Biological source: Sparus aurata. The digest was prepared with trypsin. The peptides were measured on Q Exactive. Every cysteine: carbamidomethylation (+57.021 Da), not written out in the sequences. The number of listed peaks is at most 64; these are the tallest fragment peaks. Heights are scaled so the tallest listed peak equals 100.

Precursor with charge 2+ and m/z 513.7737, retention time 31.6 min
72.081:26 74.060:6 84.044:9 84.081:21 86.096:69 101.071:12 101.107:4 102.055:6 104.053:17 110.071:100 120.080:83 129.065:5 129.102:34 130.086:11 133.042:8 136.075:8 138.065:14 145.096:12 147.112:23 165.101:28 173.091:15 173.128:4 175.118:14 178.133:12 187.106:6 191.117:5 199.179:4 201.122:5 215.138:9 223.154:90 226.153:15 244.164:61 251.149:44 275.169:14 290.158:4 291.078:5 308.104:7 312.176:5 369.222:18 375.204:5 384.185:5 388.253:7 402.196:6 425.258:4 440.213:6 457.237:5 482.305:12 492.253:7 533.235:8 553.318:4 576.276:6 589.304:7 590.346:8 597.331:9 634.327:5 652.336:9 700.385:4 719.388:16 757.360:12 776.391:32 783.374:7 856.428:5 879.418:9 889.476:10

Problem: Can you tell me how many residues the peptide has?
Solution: Number of residues: 9.

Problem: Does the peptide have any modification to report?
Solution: Nope.

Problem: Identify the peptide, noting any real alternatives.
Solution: HISISNMPK (confident, 99%)

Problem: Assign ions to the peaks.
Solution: 147.112 y1 | 244.164 y2 | 375.204 y3 | 576.276 y5 | 776.391 y7 | 889.476 y8 | 251.149 b2 | 652.336 b6 | 783.374 b7 | 129.102 y1-H2O | 130.086 y1-NH3 | 226.153 y2-H2O | 634.327 b6-H2O | 223.154 a2 | 173.128 internal IS-CO | 201.122 internal IS | 402.196 internal SISN | 84.081 immonium K-NH3 | 86.096 immonium L/I | 101.107 immonium K | 104.053 immonium M | 110.071 immonium H

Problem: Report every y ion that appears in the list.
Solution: y1, y2, y3, y5, y7 and y8.

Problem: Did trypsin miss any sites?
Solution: Zero.

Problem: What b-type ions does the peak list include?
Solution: b2, b6 and b7.

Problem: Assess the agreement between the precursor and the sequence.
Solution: Theory gives m/z 513.7737; the error is then 0.0 ppm.